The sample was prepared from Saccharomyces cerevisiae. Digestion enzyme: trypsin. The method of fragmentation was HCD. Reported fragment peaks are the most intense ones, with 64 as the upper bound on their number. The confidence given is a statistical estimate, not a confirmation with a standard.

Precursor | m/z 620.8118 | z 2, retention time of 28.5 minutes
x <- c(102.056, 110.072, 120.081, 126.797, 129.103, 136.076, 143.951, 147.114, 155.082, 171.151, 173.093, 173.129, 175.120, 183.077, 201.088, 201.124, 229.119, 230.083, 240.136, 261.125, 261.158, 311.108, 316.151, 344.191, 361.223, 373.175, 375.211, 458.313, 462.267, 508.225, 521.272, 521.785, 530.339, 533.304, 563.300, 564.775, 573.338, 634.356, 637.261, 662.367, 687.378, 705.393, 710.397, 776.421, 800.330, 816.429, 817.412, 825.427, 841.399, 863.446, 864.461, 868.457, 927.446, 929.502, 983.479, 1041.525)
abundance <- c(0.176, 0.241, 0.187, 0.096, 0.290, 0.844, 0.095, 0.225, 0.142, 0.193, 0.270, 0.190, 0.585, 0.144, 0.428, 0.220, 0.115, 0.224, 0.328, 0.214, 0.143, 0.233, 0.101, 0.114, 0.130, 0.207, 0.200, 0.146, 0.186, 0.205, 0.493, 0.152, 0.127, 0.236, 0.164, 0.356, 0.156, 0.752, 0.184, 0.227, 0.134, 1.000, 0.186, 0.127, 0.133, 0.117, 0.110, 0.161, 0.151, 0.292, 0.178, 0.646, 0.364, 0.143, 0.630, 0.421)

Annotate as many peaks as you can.
705.393,y7
136.076,immonium Y
634.356,y6
868.457,y8
983.479,y9
175.120,y1
240.136,b3-H2O
533.304,y5
373.175,b4
462.267,y4
687.378,y7-H2O
361.223,y3
344.191,y3-NH3
316.151,int. SLD

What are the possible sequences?
GSLDYATATSVR, 0.99

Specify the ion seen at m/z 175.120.
The m/z 175.120 peak is y1, meaning the last residue (R), charge 1+.

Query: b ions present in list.
b4.